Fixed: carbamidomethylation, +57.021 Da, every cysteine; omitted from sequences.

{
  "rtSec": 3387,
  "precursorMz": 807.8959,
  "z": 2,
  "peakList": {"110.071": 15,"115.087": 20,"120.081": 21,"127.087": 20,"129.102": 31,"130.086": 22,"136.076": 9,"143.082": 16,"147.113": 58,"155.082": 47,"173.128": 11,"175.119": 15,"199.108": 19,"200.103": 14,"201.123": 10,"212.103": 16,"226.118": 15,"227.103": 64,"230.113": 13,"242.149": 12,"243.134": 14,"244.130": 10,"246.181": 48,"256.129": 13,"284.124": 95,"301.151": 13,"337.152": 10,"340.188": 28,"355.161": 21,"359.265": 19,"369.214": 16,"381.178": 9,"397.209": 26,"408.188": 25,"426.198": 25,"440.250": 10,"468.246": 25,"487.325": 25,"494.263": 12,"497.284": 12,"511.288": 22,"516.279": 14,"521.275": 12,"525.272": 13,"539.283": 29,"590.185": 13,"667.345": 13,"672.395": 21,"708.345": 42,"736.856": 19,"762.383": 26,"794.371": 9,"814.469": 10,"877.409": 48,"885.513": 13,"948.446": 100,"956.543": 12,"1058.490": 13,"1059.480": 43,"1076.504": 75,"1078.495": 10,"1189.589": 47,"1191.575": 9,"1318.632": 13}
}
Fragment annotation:
  115.087 a2
  127.087 internal GP-CO
  129.102 y1-H2O
  130.086 y1-NH3
  143.082 b2
  147.113 y1
  155.082 internal GP
  199.108 internal PE-CO
  200.103 b3
  226.118 internal AGP
  227.103 internal PE
  242.149 internal LQ
  243.134 internal EL
  246.181 y2
  284.124 internal GPE
  340.188 internal PEL
  355.161 internal AGPE
  359.265 y3
  397.209 internal GPEL
  408.188 b5-H2O
  426.198 b5
  468.246 internal PELQ
  487.325 y4
  511.288 a6
  521.275 b6-H2O
  539.283 b6
  667.345 b7
  708.345 y12++
  736.856 y13++
  762.383 y6
  877.409 y7
  948.446 y8
  1058.490 y9-H2O
  1059.480 y9-NH3
  1076.504 y9
  1189.589 y10
  1318.632 y11
Sequences that fit: {"AAGPELQADCDQIVK": "high"}
Chemical formula: C67H111N19O25S
Precursor mass error: +3.3 ppm
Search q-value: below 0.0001
From protein: Protein mono-ADP-ribosyltransferase PARP14 (PARP14, Q460N5)
Protein positions: 840-854
Protein's organism: Homo sapiens
Order taken from the database: C10-D11

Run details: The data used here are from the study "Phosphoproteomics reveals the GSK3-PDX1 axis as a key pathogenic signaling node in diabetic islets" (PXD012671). The study covers Homo sapiens and Mus musculus. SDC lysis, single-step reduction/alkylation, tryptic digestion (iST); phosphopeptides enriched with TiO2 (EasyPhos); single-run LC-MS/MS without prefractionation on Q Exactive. Recorded for this sample: material: pancreatic islets. Peptides were produced with trypsin as the protease. Precursors were fragmented using HCD; instrument: Q Exactive.